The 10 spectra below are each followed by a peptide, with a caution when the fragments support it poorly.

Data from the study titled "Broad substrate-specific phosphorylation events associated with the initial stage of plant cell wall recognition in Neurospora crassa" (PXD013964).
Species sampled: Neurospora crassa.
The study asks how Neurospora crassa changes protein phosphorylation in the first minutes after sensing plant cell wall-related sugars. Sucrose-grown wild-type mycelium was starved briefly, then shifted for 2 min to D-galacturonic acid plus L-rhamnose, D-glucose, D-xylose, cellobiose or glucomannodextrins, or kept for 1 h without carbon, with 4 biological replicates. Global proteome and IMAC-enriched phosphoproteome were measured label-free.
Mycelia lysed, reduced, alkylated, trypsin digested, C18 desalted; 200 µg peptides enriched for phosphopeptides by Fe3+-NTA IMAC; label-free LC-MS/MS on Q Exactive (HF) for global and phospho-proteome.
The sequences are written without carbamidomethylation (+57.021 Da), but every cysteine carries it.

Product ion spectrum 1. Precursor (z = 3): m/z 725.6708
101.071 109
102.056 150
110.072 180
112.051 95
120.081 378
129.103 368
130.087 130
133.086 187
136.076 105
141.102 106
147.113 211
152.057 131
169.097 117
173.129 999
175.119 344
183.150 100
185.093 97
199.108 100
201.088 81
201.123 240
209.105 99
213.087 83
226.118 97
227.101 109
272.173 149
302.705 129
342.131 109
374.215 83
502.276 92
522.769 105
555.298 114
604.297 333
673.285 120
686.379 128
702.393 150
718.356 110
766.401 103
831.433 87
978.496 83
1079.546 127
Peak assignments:
173.129 → a2
120.081 → F immonium
175.119 → y1
201.123 → b2
102.056 → E immonium
702.393 → y6
1079.546 → y9
101.071 → Q immonium
766.401 → y14-H3PO4^2
185.093 → internal PS
502.276 → y4
831.433 → y7
978.496 → y8
374.215 → y3
Candidate: SIETDAS(ph)PSKTFESLQAQR
P(correct): 80%
Not ruled out: SIETDASPS(ph)KTFESLQAQR (15%)
Same sequence; the site is what is uncertain.
Neutral mass: 2173.991 Da

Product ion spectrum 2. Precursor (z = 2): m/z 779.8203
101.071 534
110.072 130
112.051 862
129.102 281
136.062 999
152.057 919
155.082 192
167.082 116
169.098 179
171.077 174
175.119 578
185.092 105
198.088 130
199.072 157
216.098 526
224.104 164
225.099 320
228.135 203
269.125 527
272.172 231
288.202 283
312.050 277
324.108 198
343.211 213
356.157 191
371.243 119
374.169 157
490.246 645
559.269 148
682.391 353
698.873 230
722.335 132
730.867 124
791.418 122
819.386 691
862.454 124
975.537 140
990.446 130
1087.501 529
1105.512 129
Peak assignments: none
Candidate: unidentified
Neutral mass: 1557.626 Da

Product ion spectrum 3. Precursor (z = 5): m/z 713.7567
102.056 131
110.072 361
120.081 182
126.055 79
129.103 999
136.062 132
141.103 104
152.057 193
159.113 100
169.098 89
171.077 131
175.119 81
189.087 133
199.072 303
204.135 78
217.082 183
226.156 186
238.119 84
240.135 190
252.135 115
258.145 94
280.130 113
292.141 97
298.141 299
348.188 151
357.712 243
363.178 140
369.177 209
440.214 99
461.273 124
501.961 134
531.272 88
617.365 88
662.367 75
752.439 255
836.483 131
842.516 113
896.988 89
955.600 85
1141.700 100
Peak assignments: none
Candidate: no reliable match
Neutral mass: 3563.747 Da

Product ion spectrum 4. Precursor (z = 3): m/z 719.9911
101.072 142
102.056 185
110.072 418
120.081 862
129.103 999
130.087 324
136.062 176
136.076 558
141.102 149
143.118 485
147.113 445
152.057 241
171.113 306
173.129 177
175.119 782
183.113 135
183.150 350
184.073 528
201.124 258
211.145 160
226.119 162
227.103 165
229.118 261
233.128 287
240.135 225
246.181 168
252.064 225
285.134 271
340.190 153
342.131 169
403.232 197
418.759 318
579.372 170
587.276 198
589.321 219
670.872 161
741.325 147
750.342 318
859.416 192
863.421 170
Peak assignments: none
Candidate: none found
Neutral mass: 2156.951 Da

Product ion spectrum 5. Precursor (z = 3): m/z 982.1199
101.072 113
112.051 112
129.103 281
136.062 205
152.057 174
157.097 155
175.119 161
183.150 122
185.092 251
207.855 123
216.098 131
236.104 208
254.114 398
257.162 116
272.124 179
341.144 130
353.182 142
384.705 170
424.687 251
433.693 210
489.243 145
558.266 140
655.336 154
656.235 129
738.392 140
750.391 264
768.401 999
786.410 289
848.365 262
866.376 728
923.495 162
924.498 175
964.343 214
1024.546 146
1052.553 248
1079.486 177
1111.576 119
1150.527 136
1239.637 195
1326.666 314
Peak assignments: none
Candidate: none found
Neutral mass: 2943.338 Da

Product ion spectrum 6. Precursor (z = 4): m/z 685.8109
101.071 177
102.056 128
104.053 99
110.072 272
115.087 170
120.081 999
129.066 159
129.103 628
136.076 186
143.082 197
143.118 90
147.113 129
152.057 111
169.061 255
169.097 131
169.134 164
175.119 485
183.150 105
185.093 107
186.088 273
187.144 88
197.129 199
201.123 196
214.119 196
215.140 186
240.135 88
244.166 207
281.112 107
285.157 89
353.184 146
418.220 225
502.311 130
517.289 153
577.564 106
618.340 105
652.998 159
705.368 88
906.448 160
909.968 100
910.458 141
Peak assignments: none
Candidate: no confident match
Neutral mass: 2739.214 Da

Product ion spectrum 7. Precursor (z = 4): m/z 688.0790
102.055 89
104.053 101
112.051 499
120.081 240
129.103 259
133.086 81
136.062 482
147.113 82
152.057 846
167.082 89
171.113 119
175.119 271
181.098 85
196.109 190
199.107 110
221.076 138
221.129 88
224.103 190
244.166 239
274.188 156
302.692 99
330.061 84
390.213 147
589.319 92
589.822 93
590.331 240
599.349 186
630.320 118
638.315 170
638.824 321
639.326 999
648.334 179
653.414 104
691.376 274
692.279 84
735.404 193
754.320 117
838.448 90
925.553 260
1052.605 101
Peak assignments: none
Candidate: not identified
Neutral mass: 2748.287 Da

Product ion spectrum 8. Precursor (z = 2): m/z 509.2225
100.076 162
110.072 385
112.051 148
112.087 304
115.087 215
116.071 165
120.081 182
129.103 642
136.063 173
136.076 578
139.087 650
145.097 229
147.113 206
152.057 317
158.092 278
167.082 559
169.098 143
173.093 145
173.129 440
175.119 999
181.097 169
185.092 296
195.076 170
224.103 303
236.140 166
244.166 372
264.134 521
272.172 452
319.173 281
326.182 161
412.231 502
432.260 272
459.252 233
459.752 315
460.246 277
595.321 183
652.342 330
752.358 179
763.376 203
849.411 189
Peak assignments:
175.119 → y1
136.076 → Y immonium
167.082 → b2-H3PO4
652.342 → y6
112.087 → R-NH3 immonium
319.173 → y3
158.092 → y1-NH3
432.260 → y4
595.321 → y5
Candidate: S(ph)PTGYLGSR
P(correct): 75%
Not ruled out: SPT(ph)GYLGSR (25%)
Same sequence; the site is what is uncertain.
Neutral mass: 1016.430 Da

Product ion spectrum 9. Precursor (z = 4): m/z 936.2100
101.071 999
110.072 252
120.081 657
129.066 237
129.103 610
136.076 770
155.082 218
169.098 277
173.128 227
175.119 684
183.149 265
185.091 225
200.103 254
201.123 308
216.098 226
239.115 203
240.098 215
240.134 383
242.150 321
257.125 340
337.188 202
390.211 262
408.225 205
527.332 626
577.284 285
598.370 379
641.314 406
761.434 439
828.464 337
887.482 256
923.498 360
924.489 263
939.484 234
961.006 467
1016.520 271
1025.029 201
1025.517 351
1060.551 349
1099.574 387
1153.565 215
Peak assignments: none
Candidate: unknown
Neutral mass: 3740.811 Da

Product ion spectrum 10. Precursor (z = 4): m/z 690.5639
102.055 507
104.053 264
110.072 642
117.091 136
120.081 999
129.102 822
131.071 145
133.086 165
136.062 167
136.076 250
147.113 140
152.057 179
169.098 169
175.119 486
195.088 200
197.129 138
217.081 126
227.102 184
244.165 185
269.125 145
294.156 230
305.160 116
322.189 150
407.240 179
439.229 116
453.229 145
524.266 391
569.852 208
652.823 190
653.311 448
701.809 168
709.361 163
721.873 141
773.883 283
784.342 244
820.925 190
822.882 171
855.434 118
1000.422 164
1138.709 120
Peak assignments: none
Candidate: none found
Neutral mass: 2758.226 Da